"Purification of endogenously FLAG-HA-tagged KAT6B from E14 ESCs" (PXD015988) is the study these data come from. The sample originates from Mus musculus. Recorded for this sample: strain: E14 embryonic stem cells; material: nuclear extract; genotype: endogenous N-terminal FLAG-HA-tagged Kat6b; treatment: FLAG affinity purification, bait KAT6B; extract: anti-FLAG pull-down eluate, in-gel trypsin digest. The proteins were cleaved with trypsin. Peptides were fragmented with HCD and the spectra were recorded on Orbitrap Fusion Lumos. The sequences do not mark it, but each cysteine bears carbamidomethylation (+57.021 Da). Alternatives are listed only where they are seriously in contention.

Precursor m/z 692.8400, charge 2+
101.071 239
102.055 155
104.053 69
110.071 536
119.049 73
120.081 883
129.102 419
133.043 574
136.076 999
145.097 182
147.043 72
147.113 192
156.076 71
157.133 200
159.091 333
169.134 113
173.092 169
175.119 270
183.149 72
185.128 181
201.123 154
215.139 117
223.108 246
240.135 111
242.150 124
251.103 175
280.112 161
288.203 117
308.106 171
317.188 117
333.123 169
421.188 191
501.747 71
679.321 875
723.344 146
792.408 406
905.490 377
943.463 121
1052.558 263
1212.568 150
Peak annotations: immonium E 102.055, immonium M 104.053, immonium F 120.081, immonium C(cam) 133.043, a2 145.097, b2 173.092, y1 175.119, b3 333.123, internal CFL 421.188, y5 679.321, y6 792.408, y7 905.490, y8 1052.558
Peptide: TACFLLPMFER (firm, 99%)
PTMs: only the fixed ones; Chemical formula: C63H97N15O16S2; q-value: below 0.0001; Protein match: ATP-dependent RNA helicase DDX54 (Ddx54, Q8K4L0); Observed mass: 1383.665 Da